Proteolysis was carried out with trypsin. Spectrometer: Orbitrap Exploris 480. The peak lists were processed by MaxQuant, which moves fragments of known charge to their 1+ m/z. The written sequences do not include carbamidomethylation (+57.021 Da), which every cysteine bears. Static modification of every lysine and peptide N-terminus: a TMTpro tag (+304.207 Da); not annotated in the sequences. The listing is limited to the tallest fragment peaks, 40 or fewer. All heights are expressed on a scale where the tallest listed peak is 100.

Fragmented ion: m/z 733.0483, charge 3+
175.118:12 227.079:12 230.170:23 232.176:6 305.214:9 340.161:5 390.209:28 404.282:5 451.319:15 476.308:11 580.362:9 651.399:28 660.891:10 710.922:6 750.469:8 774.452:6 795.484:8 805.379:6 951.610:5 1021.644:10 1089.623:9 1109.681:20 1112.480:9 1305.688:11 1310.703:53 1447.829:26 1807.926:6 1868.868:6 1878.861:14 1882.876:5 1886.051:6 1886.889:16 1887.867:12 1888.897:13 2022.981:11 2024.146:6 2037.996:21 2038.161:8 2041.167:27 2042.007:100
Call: GKYQCFTQADQSR 90%
Modifications: only the fixed ones
Calculated mass: 2196.1243 Da
Mass error: -0.6 ppm
Share of listed intensity explained: 12%
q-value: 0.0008
Neutral mass: 2196.123 Da
Residues the ladder does not order: G1-Q4, C5-F6, T7-D10, Q11-S12
Fragment assignments: y1 175.118, cleaved tag 305.214, y3 390.209, y7 805.379, y9 1112.480, b10 1807.926